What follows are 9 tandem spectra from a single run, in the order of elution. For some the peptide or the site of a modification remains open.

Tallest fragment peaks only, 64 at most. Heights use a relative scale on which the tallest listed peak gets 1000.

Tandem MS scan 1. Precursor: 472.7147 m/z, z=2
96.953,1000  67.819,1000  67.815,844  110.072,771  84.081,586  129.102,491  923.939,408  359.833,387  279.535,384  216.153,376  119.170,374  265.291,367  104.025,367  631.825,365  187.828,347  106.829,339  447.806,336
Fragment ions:
- 84.08: immonium K-NH3
Possible sequences:
- KMDLMSGY (confidence 60%)

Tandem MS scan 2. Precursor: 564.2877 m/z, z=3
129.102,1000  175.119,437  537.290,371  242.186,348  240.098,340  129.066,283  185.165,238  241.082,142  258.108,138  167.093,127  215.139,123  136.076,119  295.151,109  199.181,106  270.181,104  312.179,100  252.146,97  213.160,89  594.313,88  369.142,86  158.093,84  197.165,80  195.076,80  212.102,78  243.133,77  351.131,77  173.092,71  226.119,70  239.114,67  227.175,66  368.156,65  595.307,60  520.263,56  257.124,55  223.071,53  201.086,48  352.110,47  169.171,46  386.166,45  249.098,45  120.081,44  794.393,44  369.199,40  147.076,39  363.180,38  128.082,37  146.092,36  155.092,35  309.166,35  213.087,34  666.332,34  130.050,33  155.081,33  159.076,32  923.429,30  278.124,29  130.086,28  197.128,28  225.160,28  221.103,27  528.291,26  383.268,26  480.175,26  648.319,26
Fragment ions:
- 175.12: y1
- 312.18: y2
- 537.29: y4
- 666.33: y5
- 794.39: y6
- 923.43: y7
- 270.18: b2
- 383.27: b3
- 158.09: y1-NH3
- 295.15: y2-NH3
- 520.26: y4-NH3
- 648.32: y5-H2O
- 129.10: a1
- 242.19: a2
- 199.18: internal-LL-CO
- 215.14: internal-LE-CO
- 226.12: internal-PQ
- 227.18: internal-LL
- 240.10: internal-EQ-H2O
- 243.13: internal-LE
- 257.12: internal-QQ
- 258.11: internal-EQ
- 363.18: internal-PQH
- 368.16: internal-EQQ-H2O
- 386.17: internal-EQQ
Possible sequences:
- (cam)-VLLEQQEQEPQHR (confidence 65%)

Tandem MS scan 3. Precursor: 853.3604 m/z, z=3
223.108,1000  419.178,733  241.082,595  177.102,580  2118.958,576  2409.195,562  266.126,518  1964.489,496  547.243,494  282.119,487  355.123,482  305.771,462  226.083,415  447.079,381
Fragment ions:
- 223.11: y2
- 282.12: b3
- 419.18: b4
- 547.24: b5
Possible sequences:
- SGHHQQEEESEEQNEGNSVLSGF (confidence 60%)

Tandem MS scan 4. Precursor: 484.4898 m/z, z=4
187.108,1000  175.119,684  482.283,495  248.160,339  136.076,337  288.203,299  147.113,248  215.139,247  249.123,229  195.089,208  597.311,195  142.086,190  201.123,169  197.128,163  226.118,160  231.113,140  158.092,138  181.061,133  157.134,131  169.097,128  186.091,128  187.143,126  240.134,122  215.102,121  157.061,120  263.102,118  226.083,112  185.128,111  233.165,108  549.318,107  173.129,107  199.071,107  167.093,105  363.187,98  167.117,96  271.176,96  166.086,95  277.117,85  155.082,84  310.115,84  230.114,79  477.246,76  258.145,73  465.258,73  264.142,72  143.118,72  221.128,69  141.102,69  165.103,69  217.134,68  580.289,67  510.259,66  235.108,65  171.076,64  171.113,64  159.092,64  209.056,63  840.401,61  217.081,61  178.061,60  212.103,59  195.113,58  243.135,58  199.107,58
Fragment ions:
- 175.12: y1
- 288.20: y2
- 482.28: y4
- 597.31: y5
- 840.40: y7
- 477.25: b4
- 158.09: y1-NH3
- 271.18: y2-NH3
- 465.26: y4-NH3
- 580.29: y5-NH3
- 310.12: internal-N(deam)GH
Possible sequences:
- SNKFQTLFENEN(deam)GHIR (confidence 80%)

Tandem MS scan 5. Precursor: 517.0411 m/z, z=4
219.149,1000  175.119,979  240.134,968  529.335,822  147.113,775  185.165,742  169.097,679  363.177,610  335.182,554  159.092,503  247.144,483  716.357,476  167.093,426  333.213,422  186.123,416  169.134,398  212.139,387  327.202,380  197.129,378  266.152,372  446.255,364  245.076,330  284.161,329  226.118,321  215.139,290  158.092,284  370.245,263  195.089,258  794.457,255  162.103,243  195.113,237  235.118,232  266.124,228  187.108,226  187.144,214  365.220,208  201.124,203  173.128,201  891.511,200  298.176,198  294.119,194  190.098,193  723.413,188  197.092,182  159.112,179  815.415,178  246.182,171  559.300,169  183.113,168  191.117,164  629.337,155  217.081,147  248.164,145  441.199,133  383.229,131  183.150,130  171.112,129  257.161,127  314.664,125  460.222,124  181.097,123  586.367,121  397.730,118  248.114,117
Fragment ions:
- 147.11: y1
- 246.18: y2
- 333.21: y3
- 529.34: y5
- 723.41: y7
- 794.46: y8
- 397.73: y8(2+)
- 891.51: y9
- 446.26: y9(2+)
- 257.16: b2
- 370.25: b3
- 716.36: b7
- 240.13: b2-NH3
- 226.12: internal-PAG
- 266.12: internal-AGH
- 266.15: internal-PVS-H2O
- 284.16: internal-PVS
- 363.18: internal-PAGH
- 383.23: internal-PVSV
- 559.30: internal-PAGHPV
Possible sequences:
- (cam)-AKLSSGDVFVIPAGHPVSVK (confidence 50%)
- AK(cam)LSSGDVFVIPAGHPVSVK (confidence 20%)

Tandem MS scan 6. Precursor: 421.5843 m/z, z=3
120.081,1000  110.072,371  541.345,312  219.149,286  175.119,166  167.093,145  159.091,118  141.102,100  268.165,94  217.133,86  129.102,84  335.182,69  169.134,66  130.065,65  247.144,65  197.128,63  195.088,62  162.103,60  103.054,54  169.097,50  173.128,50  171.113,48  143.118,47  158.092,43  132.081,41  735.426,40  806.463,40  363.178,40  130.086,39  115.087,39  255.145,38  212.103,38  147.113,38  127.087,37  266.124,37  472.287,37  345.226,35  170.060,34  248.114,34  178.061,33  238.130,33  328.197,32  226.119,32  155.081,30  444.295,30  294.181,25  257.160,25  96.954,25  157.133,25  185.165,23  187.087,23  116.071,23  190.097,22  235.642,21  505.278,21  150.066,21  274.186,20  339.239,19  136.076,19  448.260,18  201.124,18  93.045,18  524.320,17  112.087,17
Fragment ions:
- 175.12: y1
- 274.19: y2
- 345.23: y3
- 444.30: y4
- 541.35: y5
- 735.43: y7
- 806.46: y8
- 247.14: b2
- 158.09: y1-NH3
- 257.16: y2-NH3
- 328.20: y3-NH3
- 524.32: y5-NH3
- 219.15: a2
- 141.10: internal-PA-CO
- 143.12: internal-VA-CO
- 167.09: internal-GH-CO
- 169.10: internal-PA
- 169.13: internal-PV-CO
- 171.11: internal-VA
- 195.09: internal-GH
- 197.13: internal-PV
- 226.12: internal-PAG
- 266.12: internal-AGH
- 268.17: internal-PVA
- 363.18: internal-PAGH
- 110.07: immonium H
- 112.09: immonium R-NH3
- 120.08: immonium F
Possible sequences:
- FVIPAGHPVAVR (confidence 99%)
Residues the ladder does not order: F1-V2, I3-P4, G6-H7

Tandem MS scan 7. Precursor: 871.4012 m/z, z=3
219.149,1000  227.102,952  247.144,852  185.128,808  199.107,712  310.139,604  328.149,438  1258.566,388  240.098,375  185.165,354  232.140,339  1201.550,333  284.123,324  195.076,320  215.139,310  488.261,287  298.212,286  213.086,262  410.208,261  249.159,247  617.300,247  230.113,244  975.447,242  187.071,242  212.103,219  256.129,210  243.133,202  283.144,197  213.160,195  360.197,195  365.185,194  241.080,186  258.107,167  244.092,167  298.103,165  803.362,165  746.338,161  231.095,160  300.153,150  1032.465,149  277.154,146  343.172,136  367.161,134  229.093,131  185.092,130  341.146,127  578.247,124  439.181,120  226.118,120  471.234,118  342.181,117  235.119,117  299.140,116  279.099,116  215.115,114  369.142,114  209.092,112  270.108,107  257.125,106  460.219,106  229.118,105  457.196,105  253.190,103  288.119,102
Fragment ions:
- 232.14: y2
- 360.20: y3
- 488.26: y4
- 617.30: y5
- 803.36: y6
- 1032.47: y8
- 1258.57: y10
- 247.14: b2
- 410.21: b3
- 215.12: y2-NH3
- 343.17: y3-NH3
- 471.23: y4-NH3
- 219.15: a2
- 229.09: internal-GGN
- 310.14: internal-PET-H2O
- 328.15: internal-PET
- 341.15: internal-NPE
- 457.20: internal-PETE
Possible sequences:
- VFYLGGNPETEFPETQE(cam)EQQGR (confidence 20%)
- VFYLGGNPETEFPE(cam)TQEEQQGR (confidence 15%)

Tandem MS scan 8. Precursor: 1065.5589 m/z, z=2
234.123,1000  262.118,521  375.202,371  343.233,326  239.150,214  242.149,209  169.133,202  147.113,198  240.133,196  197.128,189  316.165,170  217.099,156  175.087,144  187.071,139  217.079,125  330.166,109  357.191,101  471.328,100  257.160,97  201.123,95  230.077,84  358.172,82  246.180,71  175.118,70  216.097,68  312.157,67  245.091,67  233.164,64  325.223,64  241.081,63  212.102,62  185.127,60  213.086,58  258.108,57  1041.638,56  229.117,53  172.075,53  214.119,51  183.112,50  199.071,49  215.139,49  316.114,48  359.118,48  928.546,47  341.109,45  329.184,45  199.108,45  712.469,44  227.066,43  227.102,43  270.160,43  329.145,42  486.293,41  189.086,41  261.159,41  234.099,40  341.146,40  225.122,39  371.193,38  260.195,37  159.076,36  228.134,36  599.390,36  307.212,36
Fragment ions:
- 147.11: y1
- 246.18: y2
- 343.23: y3
- 471.33: y4
- 599.39: y5
- 712.47: y6
- 928.55: y8
- 262.12: b2
- 375.20: b3
- 325.22: y3-H2O
- 245.09: b2-NH3
- 357.19: b3-H2O
- 358.17: b3-NH3
- 234.12: a2
- 159.08: internal-GE-CO
- 169.13: internal-PV-CO
- 183.11: internal-IS-H2O
- 185.13: internal-LA
- 187.07: internal-GE
- 197.13: internal-PV
- 201.12: internal-IS
- 214.12: internal-NV
- 230.08: internal-DN
- 233.16: internal-FL-CO
- 242.15: internal-IQ
- 257.16: internal-QK
- 258.11: internal-AGE
- 261.16: internal-FL
- 312.16: internal-ISQ(deam)-H2O
- 316.11: internal-GEE
- 329.15: internal-DNV
- 330.17: internal-ISQ(deam)
- 341.11: internal-EDN-H2O
- 359.12: internal-EDN
- 371.19: internal-Q(deam)IQ
Possible sequences:
- NFLAGEEDNVISQ(deam)IQKPVK (confidence 95%)
Residues the ladder does not order: N1-F2, A4-I11, S12-Q13

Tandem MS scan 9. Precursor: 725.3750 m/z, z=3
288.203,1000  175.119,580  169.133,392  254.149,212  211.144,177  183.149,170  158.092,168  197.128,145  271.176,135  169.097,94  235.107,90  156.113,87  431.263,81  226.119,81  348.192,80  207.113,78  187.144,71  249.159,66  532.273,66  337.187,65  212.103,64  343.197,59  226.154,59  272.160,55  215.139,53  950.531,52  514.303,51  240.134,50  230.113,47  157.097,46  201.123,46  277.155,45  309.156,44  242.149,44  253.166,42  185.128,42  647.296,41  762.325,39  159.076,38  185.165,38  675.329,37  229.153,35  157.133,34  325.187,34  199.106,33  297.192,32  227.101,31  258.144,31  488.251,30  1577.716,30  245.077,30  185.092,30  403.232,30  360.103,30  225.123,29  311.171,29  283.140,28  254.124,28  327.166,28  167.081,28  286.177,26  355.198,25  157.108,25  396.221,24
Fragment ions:
- 175.12: y1
- 288.20: y2
- 403.23: y3
- 532.27: y4
- 647.30: y5
- 762.33: y6
- 211.14: b2
- 157.11: y1-H2O
- 158.09: y1-NH3
- 271.18: y2-NH3
- 183.15: a2
- 157.10: internal-VG
- 157.13: internal-IA-CO
- 159.08: internal-GT
- 169.13: internal-PV-CO
- 185.13: internal-IA
- 187.14: internal-TI-CO
- 197.13: internal-PV
- 207.11: internal-AY-CO
- 215.14: internal-TI
- 235.11: internal-AY
- 240.13: internal-VGT-H2O
- 245.08: internal-DE
- 249.16: internal-YL-CO
- 254.15: internal-PVG
- 258.14: internal-VGT
- 272.16: internal-GTI
- 277.16: internal-YL
- 286.18: internal-TIA
- 343.20: internal-GTIA
- 348.19: internal-IAY
- 355.20: internal-PVGT
- 360.10: internal-DDE
Possible sequences:
- LPVGTIAYLVNRDDDEDLR (confidence 90%)
Residues the ladder does not order: L1-P2, V3-D13

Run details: The proteins were cleaved with trypsin. Fragmentation used: HCD.